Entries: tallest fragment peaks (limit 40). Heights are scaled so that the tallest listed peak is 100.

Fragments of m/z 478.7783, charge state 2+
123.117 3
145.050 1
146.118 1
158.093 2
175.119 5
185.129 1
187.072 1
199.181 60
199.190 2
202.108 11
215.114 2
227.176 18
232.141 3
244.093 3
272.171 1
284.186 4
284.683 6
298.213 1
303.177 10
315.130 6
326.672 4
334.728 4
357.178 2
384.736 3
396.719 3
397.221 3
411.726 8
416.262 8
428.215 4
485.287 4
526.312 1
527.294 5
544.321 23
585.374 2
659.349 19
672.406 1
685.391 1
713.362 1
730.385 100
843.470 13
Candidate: IIADQIAGR (prob. 0.99)
Molecular formula: C41H73N13O13
Monoisotopic mass: 955.5451 Da
Precursor mass error: -3.2 ppm
Share of listed intensity explained: 82%
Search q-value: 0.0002
Source protein: Uptake hydrogenase large subunit (THSYN_11605, A0A2K8U7J3)
Measured neutral mass: 955.542 Da
Residues whose order the peaks leave open: none
Peak annotations:
123.117 3 none
145.050 1 none
146.118 1 none
158.093 2 y1-17
175.119 5 y1
185.129 1 int(IA)
187.072 1 int(AD)
199.181 60 a2
199.190 2 none
202.108 11 none
215.114 2 y2-17
227.176 18 b2
232.141 3 y2
244.093 3 int(DQ)
272.171 1 none
284.186 4 none
284.683 6 none
298.213 1 b3
303.177 10 y3
315.130 6 int(ADQ)
326.672 4 none
334.728 4 none
357.178 2 int(DQI)
384.736 3 none
396.719 3 none
397.221 3 none
411.726 8 none
416.262 8 y4
428.215 4 int(IADQ)
485.287 4 none
526.312 1 none
527.294 5 y5-17
544.321 23 y5
585.374 2 none
659.349 19 y6
672.406 1 none
685.391 1 none
713.362 1 y7-17
730.385 100 y7
843.470 13 y8

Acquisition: The sample was obtained from Candidatus Thiodictyon syntrophicum str. Cad16. Sample conditions: strain: Cad16T; genome: GCA_002813775.1; material: cells from in situ dialysis bag culture; medium: autotrophic Pfennig's medium II; setting: Lake Cadagno chemocline, in situ. Protease: trypsin. Instrument = Q Exactive; fragmentation = HCD.